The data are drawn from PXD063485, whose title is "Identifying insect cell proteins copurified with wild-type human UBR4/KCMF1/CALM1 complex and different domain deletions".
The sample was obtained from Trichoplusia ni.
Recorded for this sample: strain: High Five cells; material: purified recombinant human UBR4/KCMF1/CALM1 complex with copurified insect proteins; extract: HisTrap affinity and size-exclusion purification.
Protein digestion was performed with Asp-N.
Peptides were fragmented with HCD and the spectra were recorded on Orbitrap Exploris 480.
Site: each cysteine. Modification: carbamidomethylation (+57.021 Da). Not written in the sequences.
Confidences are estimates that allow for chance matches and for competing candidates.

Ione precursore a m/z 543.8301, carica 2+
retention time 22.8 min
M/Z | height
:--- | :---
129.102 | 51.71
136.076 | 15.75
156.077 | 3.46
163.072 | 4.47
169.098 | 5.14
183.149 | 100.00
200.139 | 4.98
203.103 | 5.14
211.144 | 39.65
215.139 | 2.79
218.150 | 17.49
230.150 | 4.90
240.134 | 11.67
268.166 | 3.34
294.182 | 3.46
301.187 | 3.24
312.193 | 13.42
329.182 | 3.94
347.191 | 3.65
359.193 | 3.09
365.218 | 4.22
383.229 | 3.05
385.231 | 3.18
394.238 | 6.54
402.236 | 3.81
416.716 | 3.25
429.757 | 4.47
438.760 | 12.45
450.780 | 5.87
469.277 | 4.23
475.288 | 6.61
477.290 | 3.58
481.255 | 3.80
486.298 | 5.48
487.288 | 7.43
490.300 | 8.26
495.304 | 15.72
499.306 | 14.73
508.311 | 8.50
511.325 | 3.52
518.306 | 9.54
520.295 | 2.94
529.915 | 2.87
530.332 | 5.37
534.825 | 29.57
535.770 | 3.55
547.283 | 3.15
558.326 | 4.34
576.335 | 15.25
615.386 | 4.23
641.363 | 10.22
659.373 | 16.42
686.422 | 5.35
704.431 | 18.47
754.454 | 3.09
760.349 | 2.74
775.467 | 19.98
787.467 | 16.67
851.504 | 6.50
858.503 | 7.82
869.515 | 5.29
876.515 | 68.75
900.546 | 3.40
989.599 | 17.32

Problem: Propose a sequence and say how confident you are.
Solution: PLTAKTKEKA
Certainty: firm
Not ruled out: none

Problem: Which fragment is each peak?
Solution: 183.149 -> a2; 876.515 -> y8; 211.144 -> b2; 534.825 -> precursor-H2O 2+; 775.467 -> y7; 704.431 -> y6; 218.150 -> y2; 989.599 -> y9; 495.304 -> y9 2+; 576.335 -> y5; 499.306 -> b9 2+; 312.193 -> b3; 438.760 -> y8 2+; 490.300 -> b9-H2O 2+; 858.503 -> y8-H2O; 487.288 -> internal-KTKE; 475.288 -> y4; 851.504 -> b8-H2O; 486.298 -> y9-H2O 2+; 686.422 -> y6-H2O; 869.515 -> b8; 200.139 -> y2-H2O; 230.150 -> internal-KT; 429.757 -> y8-H2O 2+; 558.326 -> y5-H2O; 365.218 -> b4-H2O; 329.182 -> y3-H2O; 402.236 -> internal-TAKT; 347.191 -> y3; 511.325 -> b5; 294.182 -> b3-H2O; 301.187 -> internal-TAK; 359.193 -> internal-TKE; 383.229 -> b4; 215.139 -> internal-LT

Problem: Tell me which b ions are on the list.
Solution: b2, b3, b4, b5, b8 and b9.

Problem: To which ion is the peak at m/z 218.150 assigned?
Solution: For m/z 218.150, the assignment is y2: the last 2 residues (KA), charge 1+.

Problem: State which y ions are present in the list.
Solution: y2, y3, y4, y5, y6, y7, y8 and y9.

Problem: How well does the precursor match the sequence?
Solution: Computed m/z 543.8295, giving +1.1 ppm error.